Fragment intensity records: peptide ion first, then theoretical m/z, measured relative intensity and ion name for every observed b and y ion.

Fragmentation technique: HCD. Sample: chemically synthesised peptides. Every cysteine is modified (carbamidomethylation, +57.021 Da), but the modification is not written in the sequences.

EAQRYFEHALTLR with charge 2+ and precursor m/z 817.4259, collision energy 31
175.1190 100 y_1
288.2030 13 y_2
389.2507 19 y_3
485.2467 25 b_4
502.3347 10 y_4
531.2436 26 b_8^2
566.7621 44 b_9^2
573.3719 13 y_5
623.3042 14 b_10^2
653.3568 8 y_10^2
673.8280 21 b_11^2
710.4308 56 y_6
752.9046 99 y_12^2
839.4734 19 y_7
924.4210 54 b_7
986.5418 28 y_8
1061.4799 9 b_8
1149.6051 34 y_9
1245.6011 19 b_10
1459.7328 16 b_12

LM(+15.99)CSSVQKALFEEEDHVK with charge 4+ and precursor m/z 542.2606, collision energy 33
147.1128 60 y_1
192.1237 8 y_3^2
246.1812 40 y_2
249.6372 9 y_4^2
261.1267 55 b_2
314.1585 5 y_5^2
378.6798 10 y_6^2
383.2401 52 y_3
421.1574 20 b_3
443.2010 8 y_7^2
448.8980 4 y_11^3
475.7253 4 b_8^2
498.2671 56 y_4
511.2439 67 b_9^2
516.7353 26 y_8^2
524.6070 3 y_13^3
553.6177 4 y_14^3
567.7859 24 b_10^2
582.6284 3 y_15^3
595.2214 14 b_5
608.7958 12 y_10^2
627.3097 83 y_5
635.9719 19 y_16^3
641.3201 6 b_11^2
672.8433 35 y_11^2
684.9837 16 y_17^3
694.2899 9 b_6
705.8414 7 b_12^2
736.8726 17 y_12^2
756.3522 100 y_6
786.4069 14 y_13^2
822.3484 13 b_7
829.9229 26 y_14^2
873.4388 21 y_15^2
885.3948 67 y_7
1021.4805 17 b_9
1032.4633 56 y_8
1134.5646 10 b_10
1145.5474 20 y_9
1216.5845 22 y_10

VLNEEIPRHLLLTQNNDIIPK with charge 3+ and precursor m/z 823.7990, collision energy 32
147.1128 12 y_1
213.1598 21 b_2
244.1656 100 y_2
327.2027 8 b_3
357.2496 11 y_3
456.2453 4 b_4
470.3337 6 y_4
544.7960 12 b_9^2
585.2878 8 b_5
601.3380 12 b_10^2
657.8801 13 b_11^2
698.3719 4 b_6
699.4036 3 y_6
714.4221 5 b_12^2
764.9459 9 b_13^2
813.4465 6 y_7
886.5125 22 y_15^2
941.5051 7 y_8
943.0181 9 b_16^2
1000.5316 25 b_17^2
1042.5527 15 y_9
1057.0736 9 b_18^2
1072.0972 8 y_18^2
1088.5847 8 b_9
1113.6157 3 b_19^2
1129.1185 21 y_19^2
1155.6368 7 y_10
1185.6606 4 y_20^2
1201.6688 6 b_10
1268.7208 5 y_11
1314.7528 5 b_11
1427.8369 5 b_12
1528.8846 7 b_13

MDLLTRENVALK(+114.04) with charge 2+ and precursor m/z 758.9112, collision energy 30
247.0747 9 b_2
261.1557 100 y_1
360.1588 11 b_3
374.2398 55 y_2
445.2769 16 y_3
473.2428 2 b_4
487.2422 4 b_8^2
536.7764 5 b_9^2
544.3453 2 y_4
572.2950 3 b_10^2
579.3355 2 y_9^2
635.8775 2 y_10^2
693.3910 2 y_11^2
730.3916 13 b_6
859.4342 4 b_7
943.5320 4 y_7
973.4772 10 b_8
1044.5796 31 y_8
1072.5455 26 b_9
1143.5826 58 b_10
1157.6637 6 y_9
1256.6667 52 b_11
1270.7478 3 y_10
1385.7747 1 y_11

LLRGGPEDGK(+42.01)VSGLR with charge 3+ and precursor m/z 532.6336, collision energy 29
175.1190 7 y_1
227.1754 1 b_2
266.1661 4 y_5^2
288.2030 2 y_2
297.6897 1 b_6^2
345.2245 15 y_3
351.2189 4 y_6^2
362.2110 3 b_7^2
379.7296 2 y_7^2
383.2765 3 b_3
419.7245 3 b_8^2
432.2565 100 y_4
448.2352 1 b_9^2
497.3195 7 b_5
531.3250 93 y_5
533.2880 10 b_10^2
550.2908 1 y_10^2
685.3628 6 y_13^2
701.4304 8 y_6
723.4148 12 b_7
741.9048 5 y_14^2
758.4519 10 y_7
838.4418 16 b_8
873.4789 8 y_8
895.4632 14 b_9
1002.5214 2 y_9
1065.5687 15 b_10

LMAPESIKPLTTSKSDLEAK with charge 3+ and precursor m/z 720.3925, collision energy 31
147.1128 21 y_1
218.1499 32 y_2
245.1318 100 b_2
316.1689 21 b_3
347.1925 3 y_3
439.2349 3 y_8^2
460.2766 13 y_4
489.7588 2 y_9^2
540.2826 5 y_10^2
540.8098 2 b_10^2
575.3035 3 y_5
645.3510 21 y_12^2
662.3356 36 y_6
709.3985 15 y_13^2
742.3804 3 b_7
765.9405 6 y_14^2
790.4305 6 y_7
809.4565 31 y_15^2
850.4504 5 b_16^2
873.9778 16 y_16^2
877.4625 10 y_8
922.5042 78 y_17^2
958.0228 44 y_18^2
978.5102 11 y_9
1023.5430 9 y_19^2
1079.5579 9 y_10
1289.6947 57 y_12
1417.7897 8 y_13

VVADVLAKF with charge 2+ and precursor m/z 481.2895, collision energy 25
166.0863 7 y_1
199.1441 38 b_2
270.1812 4 b_3
294.1812 7 y_2
365.2183 6 y_3
385.2082 4 b_4
431.7553 2 y_8^2
478.3024 6 y_4
484.2766 2 b_5
577.3708 7 y_5
597.3607 2 b_6
668.3978 3 b_7
692.3978 12 y_6
763.4349 100 y_7
796.4927 2 b_8
862.5033 13 y_8

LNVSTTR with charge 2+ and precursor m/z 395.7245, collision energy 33
175.1190 64 y_1
228.1343 58 b_2
276.1666 8 y_2
377.2143 33 y_3
464.2463 96 y_4
563.3148 100 y_5
677.3577 71 y_6